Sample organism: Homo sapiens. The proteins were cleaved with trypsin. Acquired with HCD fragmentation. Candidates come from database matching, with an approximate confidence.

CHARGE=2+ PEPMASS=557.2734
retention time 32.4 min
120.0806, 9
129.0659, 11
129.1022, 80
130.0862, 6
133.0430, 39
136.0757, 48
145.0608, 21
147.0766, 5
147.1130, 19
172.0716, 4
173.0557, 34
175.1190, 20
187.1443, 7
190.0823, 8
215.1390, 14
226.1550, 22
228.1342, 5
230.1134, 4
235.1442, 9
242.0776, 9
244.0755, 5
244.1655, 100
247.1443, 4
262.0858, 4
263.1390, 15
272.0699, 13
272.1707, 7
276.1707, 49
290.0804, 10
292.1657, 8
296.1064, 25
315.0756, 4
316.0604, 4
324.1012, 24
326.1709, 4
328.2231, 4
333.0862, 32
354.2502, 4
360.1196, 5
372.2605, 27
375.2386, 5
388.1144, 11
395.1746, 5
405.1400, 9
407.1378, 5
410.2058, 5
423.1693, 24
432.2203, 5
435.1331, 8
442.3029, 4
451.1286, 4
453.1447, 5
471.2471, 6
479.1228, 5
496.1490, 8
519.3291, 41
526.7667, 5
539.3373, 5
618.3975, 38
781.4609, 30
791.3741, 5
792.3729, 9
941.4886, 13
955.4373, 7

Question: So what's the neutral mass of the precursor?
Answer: The expression (m/z − 1.00728) × 2 evaluates to 1112.532 Da.

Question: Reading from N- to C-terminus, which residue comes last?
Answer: Lysine, i.e. K.

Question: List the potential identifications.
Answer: (carb)-EC(cam)YVFKPK (prob. 99%)

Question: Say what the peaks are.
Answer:
m/z 120.0806: immonium F
m/z 129.1022: y1-H2O
m/z 130.0862: y1-NH3
m/z 133.0430: immonium C(cam)
m/z 136.0757: immonium Y
m/z 145.0608: a1
m/z 147.1130: y1
m/z 173.0557: b1
m/z 226.1550: y2-H2O
m/z 235.1442: internal-YV-CO
m/z 244.1655: y2
m/z 247.1443: internal-VF
m/z 263.1390: internal-YV
m/z 276.1707: internal-FK
m/z 296.1064: internal-C(cam)Y-CO
m/z 315.0756: b2-H2O
m/z 324.1012: internal-C(cam)Y
m/z 333.0862: b2
m/z 354.2502: y3-H2O
m/z 372.2605: y3
m/z 375.2386: internal-VFK
m/z 410.2058: internal-YVF
m/z 423.1693: internal-C(cam)YV
m/z 471.2471: y7²⁺
m/z 496.1490: b3
m/z 519.3291: y4
m/z 618.3975: y5
m/z 781.4609: y6
m/z 941.4886: y7

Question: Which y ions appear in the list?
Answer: y1, y2, y3, y4, y5, y6 and y7.

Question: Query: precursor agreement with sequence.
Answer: Computed m/z 557.2735, giving -0.2 ppm error.

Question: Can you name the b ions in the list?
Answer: b1, b2 and b3.

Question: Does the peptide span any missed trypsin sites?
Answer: None.